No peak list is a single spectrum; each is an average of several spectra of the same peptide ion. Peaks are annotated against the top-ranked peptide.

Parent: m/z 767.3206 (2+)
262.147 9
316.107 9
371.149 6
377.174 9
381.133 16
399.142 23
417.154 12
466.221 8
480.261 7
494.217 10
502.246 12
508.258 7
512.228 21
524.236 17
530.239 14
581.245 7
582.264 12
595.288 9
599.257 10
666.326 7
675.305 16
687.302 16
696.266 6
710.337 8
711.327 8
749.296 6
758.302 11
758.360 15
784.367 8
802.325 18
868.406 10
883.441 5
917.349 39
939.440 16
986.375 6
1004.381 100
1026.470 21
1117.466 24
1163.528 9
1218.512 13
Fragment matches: y2 +SR 262.147, y3 +D 377.174, y4 +F 524.236, y5 +Y 687.302, y6 +D 802.325, y7 +D 917.349, y8 +S 1004.381, y9 +L 1117.466, y10 +T 1218.512, b3 +EGE 316.107, b4 +T 417.154, b5 +L 530.239, y8-H2O 986.375, b4-H2O 399.142, b5-H2O 512.228, b6-H2O 599.257, a5 502.246, prec-H2O++ 758.302
Candidate peptides:
- EGETLSDDYFDSR (high, 99%)
Mods: none

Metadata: Species: Zea mays. The spectra were recorded with CID fragmentation.